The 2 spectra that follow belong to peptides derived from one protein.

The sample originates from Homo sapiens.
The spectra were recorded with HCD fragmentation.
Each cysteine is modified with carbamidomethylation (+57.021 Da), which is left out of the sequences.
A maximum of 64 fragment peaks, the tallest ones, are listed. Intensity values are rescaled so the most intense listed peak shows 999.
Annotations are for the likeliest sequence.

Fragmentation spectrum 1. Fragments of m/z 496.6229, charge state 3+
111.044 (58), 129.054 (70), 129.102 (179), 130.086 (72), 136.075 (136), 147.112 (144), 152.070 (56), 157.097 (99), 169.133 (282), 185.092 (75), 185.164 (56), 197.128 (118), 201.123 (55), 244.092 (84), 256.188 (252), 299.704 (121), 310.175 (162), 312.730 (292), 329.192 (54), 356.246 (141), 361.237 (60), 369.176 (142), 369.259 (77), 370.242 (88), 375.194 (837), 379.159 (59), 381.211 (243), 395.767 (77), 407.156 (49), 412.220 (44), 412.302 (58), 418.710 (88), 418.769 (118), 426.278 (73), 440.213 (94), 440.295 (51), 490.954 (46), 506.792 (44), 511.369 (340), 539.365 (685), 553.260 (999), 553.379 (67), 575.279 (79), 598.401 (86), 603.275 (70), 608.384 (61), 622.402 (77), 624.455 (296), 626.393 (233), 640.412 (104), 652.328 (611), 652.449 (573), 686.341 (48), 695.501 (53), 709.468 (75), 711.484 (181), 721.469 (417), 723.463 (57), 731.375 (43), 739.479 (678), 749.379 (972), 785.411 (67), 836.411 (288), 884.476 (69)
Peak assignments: y1 +K = 147.11, y2 +Y = 310.18, y3 +A = 381.21, y5 +GD = 553.26, y6 +V = 652.33, y7 +P = 749.38, y7 2+ = 375.19, y8 +S = 836.41, y8 2+ = 418.71, b7 2+ = 370.24, b8 2+ +P = 418.77, y1-H2O = 129.10, y1-NH3 = 130.09, y7-H2O = 731.38, b7-H2O 2+ = 361.24, internal VG = 157.10, internal PV-CO = 169.13, internal SP = 185.09, internal PV = 197.13, internal IS = 201.12, internal GDA = 244.09, internal PVGD = 369.18, internal GDAY = 407.16, internal PVGDA = 440.21, internal PVGDAY = 603.28, Y immonium = 136.08
Putative peptide: (ac)-VVKGIISPVGDAYK [90%]

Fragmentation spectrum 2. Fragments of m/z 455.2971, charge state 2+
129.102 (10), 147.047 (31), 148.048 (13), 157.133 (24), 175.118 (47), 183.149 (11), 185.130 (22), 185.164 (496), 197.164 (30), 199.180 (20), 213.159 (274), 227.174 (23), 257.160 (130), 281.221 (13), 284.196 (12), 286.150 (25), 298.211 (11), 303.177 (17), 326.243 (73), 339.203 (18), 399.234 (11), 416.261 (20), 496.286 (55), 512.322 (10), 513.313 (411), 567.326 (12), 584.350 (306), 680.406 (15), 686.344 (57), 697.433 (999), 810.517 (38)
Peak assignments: y1 +R = 175.12, y2 +Q = 303.18, y3 +L = 416.26, y4 +P = 513.31, y4 2+ = 257.16, y5 +A = 584.35, y6 +L = 697.43, y7 +I = 810.52, b2 +VI = 213.16, b3 +L = 326.24, y2-NH3 = 286.15, y3-NH3 = 399.23, y4-NH3 = 496.29, y5-NH3 = 567.33, y6-NH3 = 680.41, a2 = 185.16, internal IL-CO = 199.18, internal IL = 227.17, internal ILA = 298.21, internal PLQ = 339.20
Putative peptide: VILAPLQR [99%]

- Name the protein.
  Nicotinamide/nicotinic acid mononucleotide adenylyltransferase 1 (NMNAT1, Q9HAN9).

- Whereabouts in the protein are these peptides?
  VVKGIISPVGDAYK (43-56), VILAPLQR (265-272).

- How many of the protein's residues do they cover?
  22 of the 279 residues, or 8%.